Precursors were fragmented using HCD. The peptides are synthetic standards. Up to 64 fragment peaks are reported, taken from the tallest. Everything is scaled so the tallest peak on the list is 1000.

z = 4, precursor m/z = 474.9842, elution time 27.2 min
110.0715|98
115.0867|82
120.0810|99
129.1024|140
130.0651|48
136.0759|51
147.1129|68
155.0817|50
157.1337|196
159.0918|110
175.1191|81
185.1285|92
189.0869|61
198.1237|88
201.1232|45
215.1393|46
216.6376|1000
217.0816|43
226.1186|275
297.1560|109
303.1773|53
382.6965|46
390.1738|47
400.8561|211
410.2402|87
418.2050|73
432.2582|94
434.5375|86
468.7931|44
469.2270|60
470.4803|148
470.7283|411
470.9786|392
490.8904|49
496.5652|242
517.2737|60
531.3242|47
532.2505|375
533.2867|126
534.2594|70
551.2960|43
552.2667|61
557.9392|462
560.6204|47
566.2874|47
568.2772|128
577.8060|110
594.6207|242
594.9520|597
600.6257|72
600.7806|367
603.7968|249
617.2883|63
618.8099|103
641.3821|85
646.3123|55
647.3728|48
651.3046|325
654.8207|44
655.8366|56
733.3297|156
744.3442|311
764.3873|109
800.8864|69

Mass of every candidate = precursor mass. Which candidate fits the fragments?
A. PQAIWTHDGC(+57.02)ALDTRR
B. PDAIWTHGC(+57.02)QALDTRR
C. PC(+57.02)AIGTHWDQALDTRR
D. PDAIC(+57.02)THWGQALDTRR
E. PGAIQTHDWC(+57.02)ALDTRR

A
A count of matched b and y ions gives 17 for A, 4 for B, 4 for C, 4 for D and 7 for E.

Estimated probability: 99%
Matched peaks:
| m/z | ion |
|---|---|
| 110.0715 | immonium H |
| 157.1337 | internal AI-CO |
| 159.0918 | immonium W |
| 175.1191 | y1 |
| 185.1285 | internal AI |
| 189.0869 | internal DT-CO |
| 198.1237 | a2 |
| 216.6376 | y3++ |
| 217.0816 | internal DT |
| 226.1186 | b2 |
| 297.1560 | b3 |
| 400.8561 | y10+++ |
| 410.2402 | b4 |
| 434.5375 | y11+++ |
| 470.4803 | precursor-H2O++++ |
| 470.7283 | precursor-NH3++++ |
| 470.9786 | precursor-NH3++++ iso1 |
| 496.5652 | y12+++ |
| 532.2505 | y9++ |
| 534.2594 | y13+++ |
| 557.9392 | y14+++ |
| 600.6257 | y15+++ |
| 600.7806 | y10++ |
| 651.3046 | y11++ |
| 733.3297 | b13++ |
| 744.3442 | y12++ |
| 800.8864 | y13++ |